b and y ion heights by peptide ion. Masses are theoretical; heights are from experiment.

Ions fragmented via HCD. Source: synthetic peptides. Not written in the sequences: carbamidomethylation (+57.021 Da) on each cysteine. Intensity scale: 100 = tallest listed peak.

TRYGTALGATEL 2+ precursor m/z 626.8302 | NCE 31
132.102: 21 [y1]
258.156: 11 [b2]
261.145: 20 [y2]
325.666: 2 [b6++]
362.192: 21 [y3]
382.208: 6 [b7++]
410.719: 25 [b8++]
421.219: 3 [b3]
446.238: 13 [b9++]
478.241: 3 [b4]
490.251: 3 [y5]
496.762: 23 [b10++]
561.283: 8 [b11++]
579.289: 10 [b5]
603.335: 6 [y6]
650.326: 40 [b6]
763.410: 93 [b7]
820.431: 49 [b8]
891.468: 100 [b9]
992.516: 61 [b10]
1121.559: 33 [b11]

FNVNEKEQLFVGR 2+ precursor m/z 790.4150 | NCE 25
175.119: 11 [y1]
232.140: 64 [y2]
262.119: 76 [b2]
331.209: 42 [y3]
361.187: 23 [b3]
475.230: 14 [b4]
478.277: 57 [y4]
591.361: 27 [y5]
604.273: 33 [b5]
610.325: 46 [y10++]
659.859: 100 [y11++]
716.881: 35 [y12++]
719.420: 47 [y6]
732.367: 11 [b6]
848.462: 82 [y7]
861.410: 24 [b7]
976.557: 72 [y8]
989.469: 16 [b8]
1105.600: 31 [y9]
1219.643: 54 [y10]
1249.621: 11 [b10]
1318.711: 20 [y11]
1348.690: 19 [b11]
1405.711: 4 [b12]

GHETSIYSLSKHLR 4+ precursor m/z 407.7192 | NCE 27
175.119: 8 [y1]
195.088: 11 [b2]
213.135: 3 [y3++]
277.182: 2 [y4++]
280.840: 2 [y7+++]
288.203: 7 [y2]
320.698: 16 [y5++]
324.130: 10 [b3]
335.194: 12 [y8+++]
377.240: 23 [y6++]
420.756: 87 [y7++]
425.178: 8 [b4]
425.262: 24 [y3]
502.288: 100 [y8++]
512.210: 39 [b5]
553.357: 11 [y4]
558.830: 4 [y9++]
625.294: 15 [b6]
640.389: 37 [y5]
717.391: 2 [y12++]
753.473: 9 [y6]
840.505: 7 [y7]

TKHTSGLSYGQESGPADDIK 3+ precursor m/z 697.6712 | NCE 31
147.113: 24 [y1]
230.150: 9 [b2]
260.197: 31 [y2]
329.674: 13 [y6++]
358.185: 4 [y7++]
375.224: 11 [y3]
406.717: 4 [b8++]
468.257: 9 [b4]
488.248: 11 [b9++]
490.251: 15 [y4]
516.759: 9 [b10++]
555.289: 3 [b5]
561.288: 4 [y5]
580.788: 18 [b11++]
612.310: 3 [b6]
645.310: 20 [b12++]
658.341: 36 [y6]
688.826: 17 [b13++]
715.362: 67 [y7]
725.394: 16 [b7]
802.394: 100 [y8]
812.426: 22 [b8]
916.408: 4 [b18++]
931.437: 60 [y9]
975.489: 16 [b9]
1032.511: 16 [b10]
1116.517: 25 [y11]
1160.569: 7 [b11]

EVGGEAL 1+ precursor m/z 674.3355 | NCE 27
132.102: 5 [y1]
203.139: 8 [y2]
229.118: 25 [b2]
286.140: 6 [b3]
332.182: 9 [y3]
343.161: 20 [b4]
389.203: 12 [y4]
446.225: 38 [y5]
472.204: 65 [b5]
543.241: 100 [b6]

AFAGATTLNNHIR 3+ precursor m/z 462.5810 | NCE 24
175.119: 3 [y1]
219.113: 27 [b2]
288.203: 3 [y2]
290.150: 5 [b3]
383.720: 1 [y6++]
425.262: 2 [y3]
434.243: 5 [y7++]
484.767: 14 [y8++]
520.286: 8 [y9++]
539.305: 3 [y4]
548.797: 42 [y10++]
584.315: 100 [y11++]
653.348: 8 [y5]
657.849: 4 [y12++]
766.432: 5 [y6]
867.480: 4 [y7]
968.527: 1 [y8]

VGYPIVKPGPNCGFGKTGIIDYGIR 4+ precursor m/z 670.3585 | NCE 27
157.097: 4 [b2]
175.119: 2 [y1]
320.160: 11 [b3]
417.213: 2 [b4]
504.280: 1 [y9++]
508.288: 10 [y4]
530.297: 2 [b5]
596.838: 2 [y11++]
623.315: 4 [y5]
641.324: 10 [y18+++]
670.372: 42 [y12++]
684.023: 8 [y19+++]
698.883: 2 [y13++]
717.046: 16 [y20+++]
736.399: 5 [y6]
754.740: 13 [y21+++]
778.898: 1 [y14++]
787.091: 100 [y22+++]
841.446: 3 [y23+++]
860.453: 15 [y24+++]
906.504: 4 [y8]
912.957: 2 [y17++]
961.483: 37 [y18++]
1007.552: 4 [y9]
1025.531: 5 [y19++]
1075.065: 3 [y20++]

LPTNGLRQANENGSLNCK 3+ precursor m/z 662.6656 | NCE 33
147.113: 18 [y1]
211.144: 12 [b2]
307.143: 27 [y2]
421.186: 24 [y3]
534.270: 12 [y4]
621.302: 9 [y5]
678.324: 21 [y6]
695.828: 6 [y12++]
726.863: 3 [b14++]
752.370: 6 [y13++]
780.881: 21 [y14++]
792.367: 15 [y7]
837.902: 55 [y15++]
888.426: 100 [y16++]
921.409: 6 [y8]
936.953: 36 [y17++]

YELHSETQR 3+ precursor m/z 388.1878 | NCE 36
175.119: 35 [y1]
293.113: 4 [b2]
303.178: 9 [y2]
379.183: 27 [y6++]
404.225: 28 [y3]
435.725: 1 [y7++]
533.268: 25 [y4]
620.300: 100 [y5]
630.288: 19 [b5]
757.359: 19 [y6]

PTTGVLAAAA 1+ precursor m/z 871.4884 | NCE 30
161.092: 4 [y2]
199.108: 20 [b2]
300.155: 19 [b3]
357.177: 71 [b4]
416.250: 5 [y5]
456.245: 100 [b5]
569.329: 55 [b6]
640.366: 55 [b7]
711.404: 41 [b8]
782.441: 16 [b9]

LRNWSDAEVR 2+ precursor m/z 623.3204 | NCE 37
175.119: 56 [y1]
270.192: 12 [b2]
274.187: 100 [y2]
384.235: 6 [b3]
386.690: 3 [b6++]
403.230: 2 [y3]
422.209: 1 [b7++]
474.267: 61 [y4]
566.778: 5 [y9++]
570.315: 4 [b4]
589.294: 8 [y5]
657.347: 3 [b5]
676.326: 24 [y6]
772.374: 67 [b6]
843.411: 20 [b7]
862.405: 17 [y7]
972.453: 63 [b8]
976.448: 37 [y8]
1071.522: 5 [b9]